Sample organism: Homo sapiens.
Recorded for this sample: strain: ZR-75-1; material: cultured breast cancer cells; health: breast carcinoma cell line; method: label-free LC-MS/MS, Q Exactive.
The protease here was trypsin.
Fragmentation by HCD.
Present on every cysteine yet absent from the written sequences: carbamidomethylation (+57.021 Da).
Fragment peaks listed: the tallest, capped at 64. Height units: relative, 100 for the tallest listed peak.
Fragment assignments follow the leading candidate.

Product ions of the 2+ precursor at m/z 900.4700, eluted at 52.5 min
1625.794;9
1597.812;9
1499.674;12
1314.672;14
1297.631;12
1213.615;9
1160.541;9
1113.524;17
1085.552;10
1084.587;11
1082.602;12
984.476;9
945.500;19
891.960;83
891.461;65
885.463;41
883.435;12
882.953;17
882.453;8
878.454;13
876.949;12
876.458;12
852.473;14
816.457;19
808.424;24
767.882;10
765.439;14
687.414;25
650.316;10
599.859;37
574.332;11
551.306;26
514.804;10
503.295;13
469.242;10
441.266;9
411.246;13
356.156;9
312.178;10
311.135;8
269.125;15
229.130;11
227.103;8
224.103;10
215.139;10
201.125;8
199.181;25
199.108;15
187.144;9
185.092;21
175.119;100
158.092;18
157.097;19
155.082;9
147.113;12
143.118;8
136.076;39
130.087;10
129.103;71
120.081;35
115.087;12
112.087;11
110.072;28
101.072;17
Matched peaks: imm. R-NH3 = 112.087, int. PG = 155.082, a2+ = 157.097, y1-NH3+ = 158.092, y1+ = 175.119, b2+ = 185.092, int. LT-CO = 187.144, int. SL = 201.125, int. LT = 215.139, b3-H2O+ = 224.103, y2-NH3+ = 229.130, int. PGN = 269.125, b4+ = 356.156, b5+ = 469.242, y5+ = 503.295, y10++ = 551.306, y6+ = 574.332, y7+ = 687.414, y15++ = 808.424, y8+ = 816.457, parent-H2O++ = 891.461, parent-NH3++ = 891.960, y9+ = 945.500, b9+ = 984.476, y10-NH3+ = 1084.587, b10+ = 1113.524, y11-NH3+ = 1213.615, b12+ = 1297.631, y12-NH3+ = 1314.672
Candidate: SPGNLTEREELAGSLAR
Confidence: very strong
Other candidates: none close
Modifications: none | Molecular formula: C74H126N24O28 | Calculated monoisotopic mass: 1798.9173 Da | Mass error: +4.5 ppm | Share of listed intensity explained: 51% | Backbone bonds with an ion: 10 of 16 | Protein: Sharpin (SHARPIN, Q9H0F6) | Measured neutral mass: 1798.925 Da